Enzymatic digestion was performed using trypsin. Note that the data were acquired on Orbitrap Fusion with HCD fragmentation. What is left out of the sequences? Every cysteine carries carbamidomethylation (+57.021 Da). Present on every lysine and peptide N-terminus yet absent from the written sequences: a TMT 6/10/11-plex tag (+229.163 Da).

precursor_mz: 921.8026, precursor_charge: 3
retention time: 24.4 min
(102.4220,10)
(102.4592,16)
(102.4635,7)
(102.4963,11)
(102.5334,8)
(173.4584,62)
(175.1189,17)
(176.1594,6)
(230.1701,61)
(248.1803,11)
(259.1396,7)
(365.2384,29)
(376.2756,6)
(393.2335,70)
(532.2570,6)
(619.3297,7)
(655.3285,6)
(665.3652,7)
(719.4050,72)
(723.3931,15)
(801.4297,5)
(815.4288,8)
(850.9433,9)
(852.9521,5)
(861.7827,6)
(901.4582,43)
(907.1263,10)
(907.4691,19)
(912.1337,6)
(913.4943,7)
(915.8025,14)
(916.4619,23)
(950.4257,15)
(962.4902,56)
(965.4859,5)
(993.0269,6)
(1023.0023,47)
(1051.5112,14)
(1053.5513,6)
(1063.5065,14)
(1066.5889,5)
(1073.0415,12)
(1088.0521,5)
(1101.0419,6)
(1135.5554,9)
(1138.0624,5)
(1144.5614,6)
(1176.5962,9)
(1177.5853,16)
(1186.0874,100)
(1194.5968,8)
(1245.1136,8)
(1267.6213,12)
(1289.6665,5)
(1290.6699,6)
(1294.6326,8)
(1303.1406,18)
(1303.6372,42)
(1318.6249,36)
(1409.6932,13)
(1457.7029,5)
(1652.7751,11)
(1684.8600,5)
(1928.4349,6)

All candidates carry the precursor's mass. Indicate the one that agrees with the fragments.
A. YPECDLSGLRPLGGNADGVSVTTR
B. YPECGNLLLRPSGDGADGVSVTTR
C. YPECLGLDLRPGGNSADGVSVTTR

Choice B (YPECGNLLLRPSGDGADGVSVTTR).

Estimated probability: 99%
Explained peaks: 1186.0874 y23^2; 719.4050 y7; 393.2335 b1; 230.1701 tag ion; 962.4902 y10; 1023.0023 b17^2; 901.4582 b14^2; 1318.6249 y14; 365.2384 a1; 175.1189 y1; 723.3931 b10^2; 950.4257 b6; 915.8025 p-H2O^3; 1063.5065 b7; 1051.5112 b18^2; 1073.0415 y21^2; 850.9433 y17^2; 1135.5554 b20-H2O^2; 1176.5962 b8; 815.4288 b12^2; 259.1396 y2-NH3; 619.3297 b3; 1101.0419 b19^2; 993.0269 y20^2; 1290.6699 b9 M+1; 1144.5614 b20^2; 1457.7029 y15-NH3; 1289.6665 b9; 965.4859 b16^2